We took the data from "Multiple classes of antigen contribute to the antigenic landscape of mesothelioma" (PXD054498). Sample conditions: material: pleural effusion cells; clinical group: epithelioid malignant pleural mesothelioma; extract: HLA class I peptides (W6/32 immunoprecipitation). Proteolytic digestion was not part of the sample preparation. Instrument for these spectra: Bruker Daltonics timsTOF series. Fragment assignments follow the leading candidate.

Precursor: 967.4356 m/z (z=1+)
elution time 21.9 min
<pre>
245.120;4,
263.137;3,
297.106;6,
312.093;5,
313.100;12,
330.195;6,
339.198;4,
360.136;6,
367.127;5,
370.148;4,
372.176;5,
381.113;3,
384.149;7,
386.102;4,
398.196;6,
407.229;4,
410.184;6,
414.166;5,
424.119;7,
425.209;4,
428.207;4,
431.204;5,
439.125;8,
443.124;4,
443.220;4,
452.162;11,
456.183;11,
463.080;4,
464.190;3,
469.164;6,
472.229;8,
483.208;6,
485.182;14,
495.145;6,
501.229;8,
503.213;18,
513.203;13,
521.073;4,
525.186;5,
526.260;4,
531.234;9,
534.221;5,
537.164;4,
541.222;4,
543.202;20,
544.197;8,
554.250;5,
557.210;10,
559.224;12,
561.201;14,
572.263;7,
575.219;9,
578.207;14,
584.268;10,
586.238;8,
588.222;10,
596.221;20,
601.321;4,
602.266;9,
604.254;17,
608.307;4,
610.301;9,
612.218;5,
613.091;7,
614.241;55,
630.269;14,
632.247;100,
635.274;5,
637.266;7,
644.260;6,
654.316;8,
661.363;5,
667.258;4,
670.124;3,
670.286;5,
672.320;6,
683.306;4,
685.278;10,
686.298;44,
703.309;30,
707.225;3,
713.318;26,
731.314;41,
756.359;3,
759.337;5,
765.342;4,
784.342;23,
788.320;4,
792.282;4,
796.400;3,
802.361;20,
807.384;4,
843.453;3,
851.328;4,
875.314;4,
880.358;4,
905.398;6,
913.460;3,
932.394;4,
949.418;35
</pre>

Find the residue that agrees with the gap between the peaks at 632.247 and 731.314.
Measured gap 99.067 versus residue mass 99.068: a match to valine (V).

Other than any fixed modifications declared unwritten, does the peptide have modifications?
Negative.

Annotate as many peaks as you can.
360.136 is b3+ | 407.229 is y4+ | 543.202 is b6-H2O+ | 544.197 is b6-H2O+ M+1 | 561.201 is b6+ | 604.254 is a7+ | 608.307 is y7+ | 614.241 is b7-H2O+ | 632.247 is b7+ | 713.318 is b8-H2O+ | 731.314 is b8+ | 784.342 is b9-H2O+ | 802.361 is b9+ | 949.418 is precursor-H2O+

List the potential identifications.
TEESGGAVAF [secure, 99%]

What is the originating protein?
Regulatory-associated protein of mTOR (RPTOR, Q8N122), residues 745 to 754.

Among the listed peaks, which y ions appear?
y4 and y7.

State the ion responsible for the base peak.
The peak at m/z 632.247 is assigned to b7+, which represents the first 7 residues (TEESGGA), charge 1+.

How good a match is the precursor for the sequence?
Calculation gives m/z 967.4367, hence an error of -1.2 ppm.